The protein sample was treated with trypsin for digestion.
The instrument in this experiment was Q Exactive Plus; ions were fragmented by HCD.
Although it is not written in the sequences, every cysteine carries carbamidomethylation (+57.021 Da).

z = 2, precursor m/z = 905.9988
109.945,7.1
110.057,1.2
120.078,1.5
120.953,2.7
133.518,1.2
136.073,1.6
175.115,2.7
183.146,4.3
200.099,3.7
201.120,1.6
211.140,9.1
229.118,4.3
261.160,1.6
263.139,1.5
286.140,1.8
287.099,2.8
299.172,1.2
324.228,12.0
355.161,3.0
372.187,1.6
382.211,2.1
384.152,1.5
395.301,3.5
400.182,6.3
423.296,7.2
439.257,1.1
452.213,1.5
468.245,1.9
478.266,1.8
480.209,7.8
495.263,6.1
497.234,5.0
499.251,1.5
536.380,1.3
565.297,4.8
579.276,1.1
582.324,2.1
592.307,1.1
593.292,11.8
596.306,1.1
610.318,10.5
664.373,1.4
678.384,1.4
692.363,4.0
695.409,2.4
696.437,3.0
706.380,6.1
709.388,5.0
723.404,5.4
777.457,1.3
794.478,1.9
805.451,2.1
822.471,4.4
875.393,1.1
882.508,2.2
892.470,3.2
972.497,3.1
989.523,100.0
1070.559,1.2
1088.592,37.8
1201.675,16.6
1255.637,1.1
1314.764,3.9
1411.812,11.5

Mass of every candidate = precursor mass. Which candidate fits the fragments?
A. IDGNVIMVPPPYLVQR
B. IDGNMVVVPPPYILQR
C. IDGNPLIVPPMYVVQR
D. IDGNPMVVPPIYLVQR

Candidate C.

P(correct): 99%
Ions assigned: 664.373 y5, 892.470 y7, 989.523 y8, 495.263 y8 2+, 1088.592 y9, 1201.675 y10, 1314.764 y11, 1411.812 y12, 229.118 b2, 286.140 b3, 400.182 b4, 497.234 b5, 610.318 b6, 723.404 b7, 822.471 b8, 972.497 y8-NH3, 480.209 b5-NH3, 592.307 b6-H2O, 593.292 b6-NH3, 706.380 b7-NH3, 805.451 b8-NH3, 372.187 a4, 582.324 a6, 695.409 a7, 794.478 a8, 263.139 internal-YV, 287.099 internal-DGN, 324.228 internal-PLI, 382.211 internal-GNPL, 384.152 internal-DGNP, 423.296 internal-PLIV